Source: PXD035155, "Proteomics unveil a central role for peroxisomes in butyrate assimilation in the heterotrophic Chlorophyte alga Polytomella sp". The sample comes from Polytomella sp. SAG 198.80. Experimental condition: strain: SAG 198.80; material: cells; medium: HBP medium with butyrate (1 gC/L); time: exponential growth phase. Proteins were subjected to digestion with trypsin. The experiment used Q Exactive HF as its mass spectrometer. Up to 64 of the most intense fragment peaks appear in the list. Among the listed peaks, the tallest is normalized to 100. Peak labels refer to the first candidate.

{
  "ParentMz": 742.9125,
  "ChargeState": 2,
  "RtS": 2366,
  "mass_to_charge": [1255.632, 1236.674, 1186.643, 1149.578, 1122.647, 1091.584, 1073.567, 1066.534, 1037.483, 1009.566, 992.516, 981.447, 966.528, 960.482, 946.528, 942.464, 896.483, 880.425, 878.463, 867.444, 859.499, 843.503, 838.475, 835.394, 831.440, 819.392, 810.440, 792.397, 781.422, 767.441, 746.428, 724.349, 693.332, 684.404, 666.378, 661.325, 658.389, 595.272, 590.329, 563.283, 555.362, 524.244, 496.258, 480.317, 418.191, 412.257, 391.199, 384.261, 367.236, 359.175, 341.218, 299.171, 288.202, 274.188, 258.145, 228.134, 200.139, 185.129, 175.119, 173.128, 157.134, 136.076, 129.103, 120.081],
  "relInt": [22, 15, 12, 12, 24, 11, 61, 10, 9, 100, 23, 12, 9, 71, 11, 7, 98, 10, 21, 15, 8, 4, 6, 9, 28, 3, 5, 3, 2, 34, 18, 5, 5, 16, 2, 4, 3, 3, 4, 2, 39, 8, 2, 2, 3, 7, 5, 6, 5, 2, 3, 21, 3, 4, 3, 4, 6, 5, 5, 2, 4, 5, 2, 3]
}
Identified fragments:
y1+ +R	175.119
y2+ +L	288.202
y5+ +PAV	555.362
y6+ +E	684.404
y7+ +M[Oxidation]	831.440
y8+ +E	960.482
y9+ +L	1073.567
y10+ +L	1186.643
b2+ +LA	185.129
b3+ +N	299.171
b4+ +L	412.257
y7-CH4SO+	767.441
y8-CH4SO+	896.483
y8-H2O+	942.464
y9-CH4SO+	1009.566
y10-CH4SO+	1122.647
a2+	157.134
a4+	384.261
int(NLL)	341.218
Best match: LANLLEM[Oxidation]EPAVLR
Confidence: very high, 99%
Monoisotopic mass: 1483.8069 Da; Mass error: +2.4 ppm; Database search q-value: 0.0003; Protein: Eukaryotic translation initiation factor 3 subunit L (PPAR00522_LOCUS1055, A0A7S0Y9T6); Position in protein: 423-435